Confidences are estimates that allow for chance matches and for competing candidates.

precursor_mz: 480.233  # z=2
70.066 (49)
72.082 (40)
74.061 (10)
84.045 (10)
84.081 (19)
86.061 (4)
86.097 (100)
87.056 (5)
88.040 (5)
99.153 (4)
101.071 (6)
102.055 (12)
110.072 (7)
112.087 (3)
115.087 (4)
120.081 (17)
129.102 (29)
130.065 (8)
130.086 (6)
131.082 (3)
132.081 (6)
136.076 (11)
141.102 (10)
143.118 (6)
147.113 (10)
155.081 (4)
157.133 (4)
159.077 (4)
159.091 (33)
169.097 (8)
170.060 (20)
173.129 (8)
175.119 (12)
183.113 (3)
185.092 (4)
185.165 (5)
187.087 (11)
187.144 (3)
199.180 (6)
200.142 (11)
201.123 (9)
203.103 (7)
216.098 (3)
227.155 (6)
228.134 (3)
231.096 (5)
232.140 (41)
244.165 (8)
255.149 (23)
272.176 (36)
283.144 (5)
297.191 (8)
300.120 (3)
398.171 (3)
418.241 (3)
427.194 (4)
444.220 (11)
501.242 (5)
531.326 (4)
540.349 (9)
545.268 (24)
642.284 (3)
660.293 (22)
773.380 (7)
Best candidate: WIDTPDGR [99%]
Elemental formula: C42H62N12O14
Matched intensity: 47%
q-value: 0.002
Observed mass: 958.451 Da
Fragment assignments:
* 175.119 = y(1)+
* 232.140 = y(2)+
* 444.220 = y(4)+
* 545.268 = y(5)+
* 660.293 = y(6)+
* 773.380 = y(7)+
* 427.194 = y(4)-NH3+
* 642.284 = y(6)-H2O+
* 272.176 = a(2)+
* 70.066 = immonium P
* 74.061 = immonium T
* 86.097 = immonium L/I
* 88.040 = immonium D
* 112.087 = immonium R-NH3
* 159.091 = immonium W

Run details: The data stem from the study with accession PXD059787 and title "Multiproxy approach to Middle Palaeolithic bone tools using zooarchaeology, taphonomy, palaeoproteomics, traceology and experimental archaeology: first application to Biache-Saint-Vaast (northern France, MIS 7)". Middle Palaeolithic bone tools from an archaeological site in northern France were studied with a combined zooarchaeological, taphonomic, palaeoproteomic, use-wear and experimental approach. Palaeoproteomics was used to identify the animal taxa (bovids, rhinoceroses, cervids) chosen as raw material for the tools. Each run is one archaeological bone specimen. Protease used: trypsin. Fragmentation: HCD.